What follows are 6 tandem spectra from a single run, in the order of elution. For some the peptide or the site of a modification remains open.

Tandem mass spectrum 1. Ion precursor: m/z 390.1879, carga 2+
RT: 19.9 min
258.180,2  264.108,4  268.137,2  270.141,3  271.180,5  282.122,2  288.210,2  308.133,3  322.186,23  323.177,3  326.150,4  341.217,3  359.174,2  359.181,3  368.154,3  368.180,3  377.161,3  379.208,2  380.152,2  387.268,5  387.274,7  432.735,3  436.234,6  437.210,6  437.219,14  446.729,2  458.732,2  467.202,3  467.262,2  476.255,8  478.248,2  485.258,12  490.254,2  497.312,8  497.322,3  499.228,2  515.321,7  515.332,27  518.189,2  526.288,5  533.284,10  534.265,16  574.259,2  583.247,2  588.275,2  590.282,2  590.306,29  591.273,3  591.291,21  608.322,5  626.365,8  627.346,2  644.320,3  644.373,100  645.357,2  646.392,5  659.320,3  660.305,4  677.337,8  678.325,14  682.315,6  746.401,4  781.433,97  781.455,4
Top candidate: TSGPN[Deamidated]FR 0.98
Bonds covered: 5 of 6
Annotated peaks:
322.186 y2
591.291 y5
534.265 y4
678.325 y6
437.210 y3
660.305 y6-H2O
574.259 y5-NH3

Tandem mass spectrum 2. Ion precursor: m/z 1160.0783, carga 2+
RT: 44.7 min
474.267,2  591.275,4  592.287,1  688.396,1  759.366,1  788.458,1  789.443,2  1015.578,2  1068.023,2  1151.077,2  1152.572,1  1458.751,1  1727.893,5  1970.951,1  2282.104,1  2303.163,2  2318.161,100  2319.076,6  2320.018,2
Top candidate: IAYNEPATNGDGVNLTTIQ[Deamidated]GIR via the M+1 peak 0.85
Bonds covered: 6 of 21; Protein match: T9SS C-terminal target domain-containing protein (D1632_04700, A0A3M7LCL1); Organism: Chryseobacterium nematophagum
Annotated peaks:
2318.161 prec
1727.893 y17
591.275 b5
789.443 y7
1151.077 prec-NH3++
474.267 y4
688.396 y6
1458.751 y14
759.366 b7

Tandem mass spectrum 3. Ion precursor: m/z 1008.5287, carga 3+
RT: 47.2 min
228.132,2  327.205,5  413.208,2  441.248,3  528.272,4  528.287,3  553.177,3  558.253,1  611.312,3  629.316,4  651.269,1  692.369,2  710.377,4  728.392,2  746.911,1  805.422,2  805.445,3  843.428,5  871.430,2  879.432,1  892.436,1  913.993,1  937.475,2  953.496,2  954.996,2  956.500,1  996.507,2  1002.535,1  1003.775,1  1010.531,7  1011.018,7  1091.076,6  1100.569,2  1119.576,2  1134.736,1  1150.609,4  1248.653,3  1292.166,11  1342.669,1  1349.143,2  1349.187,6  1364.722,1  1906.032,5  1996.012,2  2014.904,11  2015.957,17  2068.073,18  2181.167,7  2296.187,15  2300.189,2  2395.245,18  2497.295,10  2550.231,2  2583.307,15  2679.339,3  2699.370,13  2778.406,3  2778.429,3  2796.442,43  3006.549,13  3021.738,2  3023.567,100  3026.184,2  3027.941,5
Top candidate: NIVNSTVDIYPSQ[Deamidated]VKDVMTISSKENLK 0.95
Bonds covered: 13 of 26; Protein match: T9SS C-terminal target domain-containing protein (D1632_17680, A0A3M7L6A9); Organism: Chryseobacterium nematophagum
Annotated peaks:
3023.567 prec
2796.442 y25
2068.073 y18
2395.245 y21
2583.307 y23
2296.187 y20
1292.166 y23++
2181.167 y19
1349.187 y24++
1091.076 y19++
327.205 b3
843.428 b8
1150.609 y10
710.377 b7-H2O
528.272 b5
629.316 b6
1248.653 y22++
441.248 b4
2778.429 y25-H2O
611.312 b6-H2O
805.445 y7
2679.339 y24-H2O
728.392 b7
1119.576 b10
937.475 b17++
228.132 b2
956.500 b9
1002.535 prec-H2O+++
746.911 y13++
1364.722 y12
879.432 b16-NH3++

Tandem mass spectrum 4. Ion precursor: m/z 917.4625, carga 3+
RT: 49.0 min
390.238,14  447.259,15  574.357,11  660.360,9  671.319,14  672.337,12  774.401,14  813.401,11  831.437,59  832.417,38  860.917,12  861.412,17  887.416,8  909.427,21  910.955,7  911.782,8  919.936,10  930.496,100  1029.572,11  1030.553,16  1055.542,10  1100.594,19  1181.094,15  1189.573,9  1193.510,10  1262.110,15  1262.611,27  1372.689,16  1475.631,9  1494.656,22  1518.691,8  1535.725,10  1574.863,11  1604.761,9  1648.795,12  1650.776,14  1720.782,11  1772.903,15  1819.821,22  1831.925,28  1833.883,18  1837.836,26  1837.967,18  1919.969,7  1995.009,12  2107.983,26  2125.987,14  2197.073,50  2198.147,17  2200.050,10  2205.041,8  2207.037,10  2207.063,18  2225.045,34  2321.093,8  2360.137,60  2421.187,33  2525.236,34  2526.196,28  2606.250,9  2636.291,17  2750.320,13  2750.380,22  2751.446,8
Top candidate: IIYYSDNFLKDYN[Deamidated]AVVGNNVSVNK 0.75; or IIYYSDN[Deamidated]FLKDYNAVVGNNVSVNK 0.10
The doubt is over which residue is modified.
Protein match: T9SS C-terminal target domain-containing protein (D1632_13320, A0A3M7L755); Organism: Chryseobacterium nematophagum
Annotated peaks for the leading candidate:
930.496 y9
831.437 y8
1262.611 y22++
2750.380 prec
1100.594 y11
861.412 b14++
1372.689 b11
1181.094 y21++
447.259 y4
1650.776 b13
390.238 b3
774.401 y7
1029.572 y10
1535.725 b12
660.360 y6
1604.761 y15-NH3
1518.691 b12-NH3
2205.041 b19
911.782 prec-NH3+++
910.955 b15++
1919.969 b16

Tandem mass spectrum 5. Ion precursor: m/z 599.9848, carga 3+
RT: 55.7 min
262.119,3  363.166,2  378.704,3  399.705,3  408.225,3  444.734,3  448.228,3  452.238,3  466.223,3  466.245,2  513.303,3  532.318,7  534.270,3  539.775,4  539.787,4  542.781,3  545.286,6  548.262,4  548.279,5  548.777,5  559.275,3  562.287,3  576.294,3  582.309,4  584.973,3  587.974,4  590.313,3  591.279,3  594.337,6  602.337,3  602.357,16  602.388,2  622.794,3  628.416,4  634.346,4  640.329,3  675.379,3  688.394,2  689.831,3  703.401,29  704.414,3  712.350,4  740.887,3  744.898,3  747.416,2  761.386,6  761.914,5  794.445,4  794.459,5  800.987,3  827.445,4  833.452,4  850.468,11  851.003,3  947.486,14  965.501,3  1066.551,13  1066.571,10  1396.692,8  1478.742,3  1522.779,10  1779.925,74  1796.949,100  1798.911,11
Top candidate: FKVKENSN[Deamidated]FTAELAAK 0.80; or FKVKEN[Deamidated]SNFTAELAAK 0.10
The doubt is over which residue is modified.
Annotated peaks for the leading candidate:
703.401 y7
602.357 y6
947.486 y9-H2O
850.468 y8
1522.779 y14
1396.692 b12
548.777 b9++ isotope
548.279 b9++
712.350 y13++
833.452 b7
408.225 b7-H2O++
466.223 b8-NH3++
689.831 b12-H2O++
513.303 y5-H2O
965.501 y9

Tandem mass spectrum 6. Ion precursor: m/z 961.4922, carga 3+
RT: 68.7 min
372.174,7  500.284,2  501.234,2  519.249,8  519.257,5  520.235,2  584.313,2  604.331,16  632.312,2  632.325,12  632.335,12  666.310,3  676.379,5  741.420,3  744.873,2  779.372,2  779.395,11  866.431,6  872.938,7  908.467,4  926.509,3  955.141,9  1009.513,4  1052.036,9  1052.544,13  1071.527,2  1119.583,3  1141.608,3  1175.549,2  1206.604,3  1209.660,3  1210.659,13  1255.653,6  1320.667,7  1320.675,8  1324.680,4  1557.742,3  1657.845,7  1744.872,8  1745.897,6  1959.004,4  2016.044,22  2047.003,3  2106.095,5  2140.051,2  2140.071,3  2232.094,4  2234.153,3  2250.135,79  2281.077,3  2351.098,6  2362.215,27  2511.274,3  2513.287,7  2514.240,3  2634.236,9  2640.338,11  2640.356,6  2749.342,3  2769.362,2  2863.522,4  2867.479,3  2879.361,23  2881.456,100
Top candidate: LEEFIFSGTISGIYDPNGKAPVNIN[Deamidated]GK via the M+1 peak 0.75; or LEEFIFSGTISGIYDPNGKAPVN[Deamidated]INGK via the M+1 peak 0.15
Annotated peaks for the leading candidate:
2881.456 prec
2250.135 y22
2016.044 y20
604.331 a5
1210.659 y12 isotope
1052.544 y21++ isotope
632.325 b5
779.395 b6
1052.036 y21++
955.141 prec-H2O+++
1744.872 y17
519.249 b4
372.174 b3
1657.845 y16
872.938 y17++
1255.653 y24++
866.431 b7
1324.680 y13
2232.094 y22-H2O
1959.004 y19
1119.583 b10-H2O
1209.660 y12
1206.604 b11-H2O
2140.051 b20
501.234 b4-H2O

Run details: In terms of species, the sample is from Chryseobacterium nematophagum. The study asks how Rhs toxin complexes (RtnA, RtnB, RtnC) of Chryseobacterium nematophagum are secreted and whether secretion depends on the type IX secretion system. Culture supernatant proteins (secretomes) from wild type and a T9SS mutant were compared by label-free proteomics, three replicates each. Experimental condition: material: culture supernatant (secreted proteins); genotype: wild type; time: overnight culture; extract: TCA precipitation. Protease for the digest: trypsin. Instrument used: timsTOF HT.